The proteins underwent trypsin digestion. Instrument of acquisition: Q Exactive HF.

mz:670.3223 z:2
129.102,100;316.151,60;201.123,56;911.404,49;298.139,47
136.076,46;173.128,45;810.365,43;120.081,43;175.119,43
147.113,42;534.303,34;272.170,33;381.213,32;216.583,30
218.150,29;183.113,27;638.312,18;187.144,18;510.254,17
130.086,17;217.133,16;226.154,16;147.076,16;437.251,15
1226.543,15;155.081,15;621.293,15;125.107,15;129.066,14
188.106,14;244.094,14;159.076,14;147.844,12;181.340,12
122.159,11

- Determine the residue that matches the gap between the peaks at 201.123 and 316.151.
  It works out to 115.028, which fits aspartate (D) (residue mass 115.027).

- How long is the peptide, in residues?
  It has 12 residues.

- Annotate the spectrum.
  147.113: y1 +K, 218.150: y2 +A, 381.213: y3 +Y, 510.254: y4 +E, 638.312: y5 +Q, 810.365: y7 +GD, 911.404: y8 +T, 1226.543: y11 +SDL, 201.123: b2 +LS, 316.151: b3 +D, 129.102: y1-H2O, 130.086: y1-NH3, 621.293: y5-NH3, 183.113: b2-H2O, 298.139: b3-H2O, 173.128: a2, 159.076: int(TG), 244.094: int(DQ), 136.076: imm Y

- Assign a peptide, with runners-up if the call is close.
  LSDLTGDQEYAK - 99%

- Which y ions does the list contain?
  y1, y2, y3, y4, y5, y7, y8 and y11.

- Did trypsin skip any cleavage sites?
  Missed cleavages: none.

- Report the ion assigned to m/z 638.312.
  Ion: y5. m/z: 638.312. Corresponds to the last 5 residues (QEYAK), charge 1+.

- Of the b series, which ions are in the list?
  b2 and b3.